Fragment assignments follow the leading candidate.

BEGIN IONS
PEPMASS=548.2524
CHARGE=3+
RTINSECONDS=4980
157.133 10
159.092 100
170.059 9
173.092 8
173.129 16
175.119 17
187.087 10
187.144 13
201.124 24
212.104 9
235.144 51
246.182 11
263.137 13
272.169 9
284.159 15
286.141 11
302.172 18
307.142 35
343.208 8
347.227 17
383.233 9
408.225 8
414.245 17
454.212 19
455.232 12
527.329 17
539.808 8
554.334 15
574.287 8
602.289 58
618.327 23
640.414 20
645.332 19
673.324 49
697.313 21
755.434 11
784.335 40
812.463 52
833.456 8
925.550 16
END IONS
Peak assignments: y2 +C(+57.02)K 307.142, y3 +F 454.212, y5 +GW 697.313, y6 +S 784.335, b6 602.289, b7 +A 673.324, b5-H2O 455.232, a7 645.332, int(AT) 173.092, immonium W 159.092
Interpretation: RGSATEAWSGWFC(+57.02)K, probability 90%
PTMs: carbamidomethylation on C13
Elemental formula: C73H103N21O21S
Theoretical neutral mass: 1641.7358 Da
Precursor mass error: -0.3 ppm
Intensity explained: 43%
Protein: Surface antigen domain-containing protein (Rmet_4756, Q1LE08)
Taxon: Cupriavidus metallidurans

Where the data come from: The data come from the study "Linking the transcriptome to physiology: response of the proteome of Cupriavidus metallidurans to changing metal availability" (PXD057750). Taxonomy: Cupriavidus metallidurans CH34. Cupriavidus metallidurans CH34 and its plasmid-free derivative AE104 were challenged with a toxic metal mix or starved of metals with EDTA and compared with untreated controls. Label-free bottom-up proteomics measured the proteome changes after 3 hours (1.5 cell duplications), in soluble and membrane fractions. Experimental condition: medium: Tris-buffered mineral salt medium with sodium gluconate. Protein digestion was performed with trypsin. Precursors were fragmented using HCD; instrument: Orbitrap Exploris 480.